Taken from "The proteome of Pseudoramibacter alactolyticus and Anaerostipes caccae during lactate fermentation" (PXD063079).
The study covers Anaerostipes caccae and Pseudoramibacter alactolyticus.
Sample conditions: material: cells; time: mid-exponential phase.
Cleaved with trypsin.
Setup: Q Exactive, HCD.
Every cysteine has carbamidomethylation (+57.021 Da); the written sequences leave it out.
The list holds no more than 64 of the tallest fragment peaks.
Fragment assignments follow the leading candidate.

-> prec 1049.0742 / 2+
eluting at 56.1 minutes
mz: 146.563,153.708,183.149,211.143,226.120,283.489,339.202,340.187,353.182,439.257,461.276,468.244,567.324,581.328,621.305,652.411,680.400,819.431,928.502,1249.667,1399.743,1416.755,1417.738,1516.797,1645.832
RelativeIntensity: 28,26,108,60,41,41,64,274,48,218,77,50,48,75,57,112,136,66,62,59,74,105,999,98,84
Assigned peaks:
y5	461.276
y6	621.305
y8	819.431
y12	1249.667
y14	1417.738
y15	1516.797
y16	1645.832
y18²⁺	928.502
b4	339.202
b6	581.328
b7	680.400
y14-H2O	1399.743
LP-CO internal	183.149
LP internal	211.143
PIE internal	340.187
PIEV internal	439.257
Interpretation: AGLPIEVPATTIN(deam)VVCGSGLK - 85%; or something else - 15%
Chemical formula: C92H157N23O30S | Theoretical neutral mass: 2096.1187 Da | Error: +7.2 ppm | Share of listed intensity explained: 83% | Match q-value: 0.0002 | From protein: Acetyl-CoA acetyltransferase (ANACAC_00256, B0M9N4) | Residues: 74-94